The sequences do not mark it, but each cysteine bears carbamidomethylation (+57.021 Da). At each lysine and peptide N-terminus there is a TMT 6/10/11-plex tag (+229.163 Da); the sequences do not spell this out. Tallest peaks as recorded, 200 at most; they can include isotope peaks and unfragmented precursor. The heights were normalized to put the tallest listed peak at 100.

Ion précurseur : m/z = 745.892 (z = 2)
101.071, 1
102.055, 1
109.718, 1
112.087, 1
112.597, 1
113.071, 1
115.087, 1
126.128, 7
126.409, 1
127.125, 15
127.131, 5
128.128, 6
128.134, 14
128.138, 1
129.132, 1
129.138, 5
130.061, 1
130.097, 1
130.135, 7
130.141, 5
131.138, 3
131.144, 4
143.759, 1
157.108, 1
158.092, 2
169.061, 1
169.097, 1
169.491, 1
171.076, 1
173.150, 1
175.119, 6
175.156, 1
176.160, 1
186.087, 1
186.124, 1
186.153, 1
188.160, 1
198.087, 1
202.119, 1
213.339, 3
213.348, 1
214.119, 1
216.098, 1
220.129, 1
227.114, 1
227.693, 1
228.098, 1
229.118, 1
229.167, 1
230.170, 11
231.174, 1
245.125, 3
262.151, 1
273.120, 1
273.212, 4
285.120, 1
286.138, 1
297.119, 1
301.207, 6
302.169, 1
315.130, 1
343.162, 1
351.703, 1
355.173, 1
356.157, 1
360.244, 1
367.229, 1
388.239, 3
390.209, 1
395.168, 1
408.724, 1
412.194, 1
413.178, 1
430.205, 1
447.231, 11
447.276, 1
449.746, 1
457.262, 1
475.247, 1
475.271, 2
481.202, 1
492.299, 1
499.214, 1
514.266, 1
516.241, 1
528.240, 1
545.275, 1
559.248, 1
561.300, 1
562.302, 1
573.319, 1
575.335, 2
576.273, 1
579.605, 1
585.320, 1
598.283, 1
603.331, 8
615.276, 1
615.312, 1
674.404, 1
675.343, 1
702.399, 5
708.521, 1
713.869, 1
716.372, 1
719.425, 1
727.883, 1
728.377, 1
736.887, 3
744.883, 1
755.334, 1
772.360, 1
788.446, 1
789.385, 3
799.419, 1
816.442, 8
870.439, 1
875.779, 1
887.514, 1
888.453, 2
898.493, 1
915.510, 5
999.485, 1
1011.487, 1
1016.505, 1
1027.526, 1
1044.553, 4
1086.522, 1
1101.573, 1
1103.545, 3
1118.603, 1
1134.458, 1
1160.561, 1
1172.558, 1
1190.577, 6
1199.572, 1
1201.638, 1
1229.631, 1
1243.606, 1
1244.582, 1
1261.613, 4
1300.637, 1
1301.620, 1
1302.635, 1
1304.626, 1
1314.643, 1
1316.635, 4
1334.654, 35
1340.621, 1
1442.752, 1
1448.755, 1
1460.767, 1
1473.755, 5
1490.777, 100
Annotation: 101.071 [imm Q]; 102.055 [imm E]; 112.087 [imm R-NH3]; 126.128 [tag reporter]; 127.125 [tag reporter]; 127.131 [tag reporter]; 128.128 [tag reporter]; 128.134 [tag reporter]; 128.138 [tag reporter]; 129.132 [tag reporter]; 129.138 [tag reporter]; 130.135 [tag reporter]; 130.141 [tag reporter]; 131.138 [tag reporter]; 131.144 [tag reporter]; 157.108 [y1-H2O]; 158.092 [y1-NH3]; 175.119 [y1]; 230.170 [cleaved tag]; 231.174 [cleaved tag 13C]; 245.125 [y2-NH3]; 262.151 [y2]; 273.120 [int. GQS]; 273.212 [a1]; 286.138 [int. VEG]; 297.119 [int. EGQ-H2O]; 301.207 [b1]; 315.130 [int. EGQ]; 343.162 [int. NVE]; 360.244 [a2]; 388.239 [b2]; 390.209 [y3]; 430.205 [y4-NH3]; 447.231 [y4]; 447.276 [a3]; 457.262 [b3-H2O]; 475.271 [b3]; 559.248 [y5-NH3]; 575.335 [a4]; 576.273 [y5]; 585.320 [b4-H2O]; 603.331 [b4]; 674.404 [a5]; 675.343 [y6]; 702.399 [b5]; 736.887 [prec-H2O^2+]; 772.360 [y7-NH3]; 788.446 [a6]; 789.385 [y7]; 799.419 [b6-NH3]; 816.442 [b6]; 870.439 [y8-H2O]; 887.514 [a7]; 888.453 [y8]; 915.510 [b7]; 999.485 [y9-NH3]; 1016.505 [y9]; 1027.526 [b8-NH3]; 1044.553 [b8]; 1086.522 [y10-NH3]; 1101.573 [b9]; 1103.545 [y10]; 1172.558 [y11-H2O]; 1190.577 [y11]; 1201.638 [a10]; 1229.631 [b10]; 1490.777 [prec]
Shortlist:
1. ASSQVNVEGQSR | very strong
Elemental formula: C57[13C]4H104N19[15N]O23; Cleavages seen: 11 of 11; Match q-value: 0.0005; Protein: Regulator of G-protein signaling 10 (RGS10, O43665); Taxon: Homo sapiens; Measured neutral mass: 1489.769 Da; Residues whose order the peaks leave open: none

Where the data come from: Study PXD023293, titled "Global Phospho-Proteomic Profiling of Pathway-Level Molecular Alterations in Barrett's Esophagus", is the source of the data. This sample is of Homo sapiens origin. Experimental condition: material: esophageal biopsy; multiplexed: Barrett's esophagus, paired adjacent normal and non-Barrett's control biopsies. Protease used: trypsin. Acquired on Q Exactive HF-X. Fragment peaks have been charge-reduced to 1+ wherever their charge could be determined.